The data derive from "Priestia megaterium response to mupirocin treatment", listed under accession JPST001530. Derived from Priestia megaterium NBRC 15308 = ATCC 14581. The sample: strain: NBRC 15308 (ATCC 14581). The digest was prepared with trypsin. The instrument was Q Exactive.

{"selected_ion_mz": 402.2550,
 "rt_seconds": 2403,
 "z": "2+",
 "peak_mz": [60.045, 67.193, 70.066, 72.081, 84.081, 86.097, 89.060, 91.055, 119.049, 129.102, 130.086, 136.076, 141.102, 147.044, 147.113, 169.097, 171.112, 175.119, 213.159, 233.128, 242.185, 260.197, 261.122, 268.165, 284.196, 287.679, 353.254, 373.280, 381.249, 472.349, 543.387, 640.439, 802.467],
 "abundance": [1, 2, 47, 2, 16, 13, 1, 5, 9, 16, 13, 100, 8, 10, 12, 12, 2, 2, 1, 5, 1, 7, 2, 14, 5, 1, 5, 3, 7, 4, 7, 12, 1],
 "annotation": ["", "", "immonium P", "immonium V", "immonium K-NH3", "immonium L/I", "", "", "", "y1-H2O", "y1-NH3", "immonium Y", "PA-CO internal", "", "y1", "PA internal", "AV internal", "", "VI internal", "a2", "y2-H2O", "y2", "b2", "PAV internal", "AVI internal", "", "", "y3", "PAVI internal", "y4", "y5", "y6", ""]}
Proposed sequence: YPAVILK
Posterior probability: 99%
Molecular formula: C40H66N8O9 | Precursor error: +0.2 ppm | Matched intensity: 89% | Bonds covered: 6 of 6 | Species: Priestia megaterium | Measured neutral mass: 802.495 Da